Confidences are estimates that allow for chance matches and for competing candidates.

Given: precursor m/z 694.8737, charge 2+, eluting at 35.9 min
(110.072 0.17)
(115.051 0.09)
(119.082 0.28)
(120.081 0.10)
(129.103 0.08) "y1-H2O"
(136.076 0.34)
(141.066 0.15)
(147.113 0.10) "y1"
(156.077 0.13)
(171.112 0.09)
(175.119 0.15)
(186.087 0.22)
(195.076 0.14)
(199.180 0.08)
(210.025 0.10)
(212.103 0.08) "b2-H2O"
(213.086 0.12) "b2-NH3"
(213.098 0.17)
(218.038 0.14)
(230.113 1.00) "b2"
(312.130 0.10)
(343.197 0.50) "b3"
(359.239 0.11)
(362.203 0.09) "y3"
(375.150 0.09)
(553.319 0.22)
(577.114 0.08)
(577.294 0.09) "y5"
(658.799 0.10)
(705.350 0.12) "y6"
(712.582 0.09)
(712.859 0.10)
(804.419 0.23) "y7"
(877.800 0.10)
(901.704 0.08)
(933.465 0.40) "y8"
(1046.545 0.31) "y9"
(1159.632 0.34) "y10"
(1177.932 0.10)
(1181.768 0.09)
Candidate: TQLIEVQSQSQK
P(correct): 99%
Mass error: +1.5 ppm | Backbone bonds with an ion: 8 of 11 | From protein: Pleckstrin homology-like domain (A0A0F7SMT2) | Location: 329-340 | Residues whose order the peaks leave open: T1-Q2, S8-Q9, S10-Q11

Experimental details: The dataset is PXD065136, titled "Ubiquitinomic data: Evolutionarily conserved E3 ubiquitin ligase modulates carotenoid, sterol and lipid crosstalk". Species of origin: Phaffia rhodozyma. The sample: strain: CBS 6938; material: cells; time: 12 h culture; extract: K-ε-GG ubiquitin remnant peptide enrichment. Enzyme: trypsin. Fragment spectra were generated by HCD and measured on Q Exactive HF-X.